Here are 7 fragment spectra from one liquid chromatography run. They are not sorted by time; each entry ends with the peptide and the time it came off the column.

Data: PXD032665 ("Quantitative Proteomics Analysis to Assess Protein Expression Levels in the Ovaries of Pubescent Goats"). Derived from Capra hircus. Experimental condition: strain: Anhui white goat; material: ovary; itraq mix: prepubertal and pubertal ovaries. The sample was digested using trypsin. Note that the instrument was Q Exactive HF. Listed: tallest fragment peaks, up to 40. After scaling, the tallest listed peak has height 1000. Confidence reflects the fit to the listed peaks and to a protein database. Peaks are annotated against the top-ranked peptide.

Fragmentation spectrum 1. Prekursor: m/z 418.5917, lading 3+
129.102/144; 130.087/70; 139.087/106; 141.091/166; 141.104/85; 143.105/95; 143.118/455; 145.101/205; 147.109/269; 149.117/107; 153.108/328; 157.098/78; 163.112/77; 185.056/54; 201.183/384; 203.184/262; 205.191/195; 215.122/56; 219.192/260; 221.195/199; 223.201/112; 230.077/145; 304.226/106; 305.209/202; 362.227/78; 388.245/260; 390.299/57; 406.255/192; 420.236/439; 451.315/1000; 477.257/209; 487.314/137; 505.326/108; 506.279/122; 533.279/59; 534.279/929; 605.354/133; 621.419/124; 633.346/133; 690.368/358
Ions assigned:
ion	m/z
y1+	451.32
y3+	621.42
b1+	420.24
b2+	477.26
b3+	534.28
b4+	633.35
b5+	690.37
a3+	506.28
a4+	605.35
whole tag	305.21
Best candidate: [+304.2054]-N[+0.9840]GGVGIK[+304.2054] 0.99
Retention time: 27.0 min

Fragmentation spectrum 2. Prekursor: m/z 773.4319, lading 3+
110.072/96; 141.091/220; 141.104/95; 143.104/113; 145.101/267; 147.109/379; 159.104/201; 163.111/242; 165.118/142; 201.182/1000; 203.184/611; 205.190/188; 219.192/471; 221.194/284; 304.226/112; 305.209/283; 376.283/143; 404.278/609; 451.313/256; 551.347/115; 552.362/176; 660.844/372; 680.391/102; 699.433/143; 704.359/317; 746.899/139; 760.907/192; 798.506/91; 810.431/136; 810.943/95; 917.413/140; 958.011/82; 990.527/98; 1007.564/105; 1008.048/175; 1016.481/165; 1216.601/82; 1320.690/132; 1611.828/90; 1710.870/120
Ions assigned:
ion	m/z
y1+	451.31
y2+	552.36
y3+	699.43
y4+	798.51
y14++	958.01
b1+	404.28
b2+	551.35
b3+	680.39
b6+	1007.56
b9+	1320.69
b9++	660.84
b10++	704.36
b11++	760.91
b12++	810.43
y12-H2O++	810.94
b6-NH3+	990.53
a1+	376.28
whole tag	305.21
Best candidate: [+304.2054]-VFEGNRPTN[+0.9840]SIVFTK[+304.2054] 0.95
Retention time: 42.8 min

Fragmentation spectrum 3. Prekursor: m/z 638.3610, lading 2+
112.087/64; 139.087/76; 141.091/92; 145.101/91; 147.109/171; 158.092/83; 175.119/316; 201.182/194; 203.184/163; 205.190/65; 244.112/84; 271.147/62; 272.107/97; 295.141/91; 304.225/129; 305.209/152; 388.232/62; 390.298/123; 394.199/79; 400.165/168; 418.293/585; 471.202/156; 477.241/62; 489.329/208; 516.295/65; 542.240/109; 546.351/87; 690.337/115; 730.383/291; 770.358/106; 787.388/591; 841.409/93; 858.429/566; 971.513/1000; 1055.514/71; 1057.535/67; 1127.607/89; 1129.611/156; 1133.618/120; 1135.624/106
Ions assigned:
ion	m/z
y1+	175.12
y4+	388.23
y5+	516.30
y6+	690.34
y7+	787.39
y7++	394.20
y8+	858.43
b1+	418.29
b2+	489.33
y1-NH3+	158.09
y7-NH3+	770.36
y8-NH3+	841.41
a1+	390.30
internal-PC[+71.0371]-CO	244.11
internal-PC[+71.0371]	272.11
internal-PC[+71.0371]Q	400.17
internal-APC[+71.0371]Q	471.20
internal-PC[+71.0371]QAA	542.24
imm R-NH3	112.09
Best candidate: [+304.2054]-LAPC[+71.0371]QAAAR 0.90
Retention time: 26.6 min

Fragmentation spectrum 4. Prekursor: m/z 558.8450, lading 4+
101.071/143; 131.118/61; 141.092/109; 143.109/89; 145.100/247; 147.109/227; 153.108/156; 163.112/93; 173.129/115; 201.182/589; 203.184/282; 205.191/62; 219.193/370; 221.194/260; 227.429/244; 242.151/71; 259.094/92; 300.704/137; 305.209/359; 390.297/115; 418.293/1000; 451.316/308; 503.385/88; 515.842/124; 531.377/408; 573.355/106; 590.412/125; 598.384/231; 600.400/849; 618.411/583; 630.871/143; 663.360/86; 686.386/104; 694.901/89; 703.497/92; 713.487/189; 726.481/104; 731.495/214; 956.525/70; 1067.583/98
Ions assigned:
ion	m/z
y1+	451.32
y2+	598.38
y3++	515.84
y4++	573.36
y5++	630.87
y6++	694.90
b1+	418.29
b2+	531.38
b3+	618.41
b4+	731.50
y6-NH3++	686.39
b3-H2O+	600.40
b4-H2O+	713.49
a1+	390.30
a2+	503.39
a3+	590.41
a4+	703.50
internal-LQ	242.15
internal-N[+0.9840]DK[+304.2054]	663.36
imm Q	101.07
whole tag	305.21
Best candidate: [+304.2054]-LLSLLQN[+0.9840]DK[+304.2054]FK[+304.2054] 0.98
Retention time: 55.9 min

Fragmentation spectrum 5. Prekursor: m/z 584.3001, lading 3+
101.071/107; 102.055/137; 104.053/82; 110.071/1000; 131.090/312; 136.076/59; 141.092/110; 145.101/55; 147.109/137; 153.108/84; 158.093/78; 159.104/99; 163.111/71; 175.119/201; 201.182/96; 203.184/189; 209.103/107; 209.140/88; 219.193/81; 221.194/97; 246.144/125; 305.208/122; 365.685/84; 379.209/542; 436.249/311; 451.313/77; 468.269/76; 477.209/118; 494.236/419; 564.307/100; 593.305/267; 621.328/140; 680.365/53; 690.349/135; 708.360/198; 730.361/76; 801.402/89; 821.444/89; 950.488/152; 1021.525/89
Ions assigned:
ion	m/z
y1+	175.12
y3+	379.21
y4+	494.24
y5+	593.31
y6+	730.36
y6++	365.69
y7+	801.40
b1+	436.25
b2+	564.31
b3+	621.33
b4+	708.36
b5+	821.44
b6+	950.49
b7+	1021.53
y1-NH3+	158.09
y4-NH3+	477.21
b4-H2O+	690.35
a4+	680.37
internal-AH	209.10
imm Q	101.07
imm E	102.06
imm M	104.05
imm H	110.07
Best candidate: [+304.2054]-MQGSLEAHVN[+0.9840]GFR 0.99
Retention time: 35.4 min

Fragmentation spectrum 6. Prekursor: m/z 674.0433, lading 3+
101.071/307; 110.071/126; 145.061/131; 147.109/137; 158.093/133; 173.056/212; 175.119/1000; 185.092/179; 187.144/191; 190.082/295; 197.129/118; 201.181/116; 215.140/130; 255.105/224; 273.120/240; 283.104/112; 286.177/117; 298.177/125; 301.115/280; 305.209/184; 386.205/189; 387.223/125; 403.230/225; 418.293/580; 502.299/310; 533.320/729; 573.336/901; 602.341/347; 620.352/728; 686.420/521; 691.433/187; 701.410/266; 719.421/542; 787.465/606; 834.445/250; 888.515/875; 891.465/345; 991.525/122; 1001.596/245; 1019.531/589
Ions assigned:
ion	m/z
y1+	175.12
y3+	403.23
y4+	502.30
y5+	573.34
y6+	686.42
y7+	787.47
y8+	888.52
y9+	1001.60
b1+	418.29
b2+	533.32
b3+	620.35
b4+	719.42
b5+	834.45
b6+	891.47
b7+	1019.53
y1-NH3+	158.09
y2-NH3+	273.12
y3-NH3+	386.21
b3-H2O+	602.34
b4-H2O+	701.41
internal-N[+0.9840]G-CO	145.06
internal-N[+0.9840]G	173.06
internal-IT-CO	187.14
internal-IT-H2O	197.13
internal-IT	215.14
internal-TIA	286.18
internal-N[+0.9840]GQ	301.12
internal-TTIA	387.22
imm Q	101.07
whole tag	305.21
Best candidate: [+304.2054]-IDSVN[+0.9840]GQITTIAVLDR 0.99
Retention time: 51.1 min

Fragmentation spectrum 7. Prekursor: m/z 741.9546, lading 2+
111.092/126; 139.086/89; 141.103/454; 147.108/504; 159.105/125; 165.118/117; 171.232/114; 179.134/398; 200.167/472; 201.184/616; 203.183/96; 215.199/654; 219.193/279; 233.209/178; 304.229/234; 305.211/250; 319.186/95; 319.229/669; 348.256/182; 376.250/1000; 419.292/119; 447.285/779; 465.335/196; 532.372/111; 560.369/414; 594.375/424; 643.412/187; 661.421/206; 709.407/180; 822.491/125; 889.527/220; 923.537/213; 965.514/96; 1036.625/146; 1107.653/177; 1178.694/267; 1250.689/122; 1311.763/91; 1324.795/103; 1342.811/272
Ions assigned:
ion	m/z
y2+	594.38
y3+	709.41
y4+	822.49
y5+	923.54
y6+	1036.63
y7+	1107.65
b1+	376.25
b2+	447.29
b3+	560.37
b4+	661.42
b6+	889.53
b4-H2O+	643.41
a1+	348.26
a2+	419.29
a3+	532.37
whole tag	305.21
Best candidate: [+304.2054]-AALTIDE[+14.0157]K[+304.2054] 0.90
Retention time: 33.7 min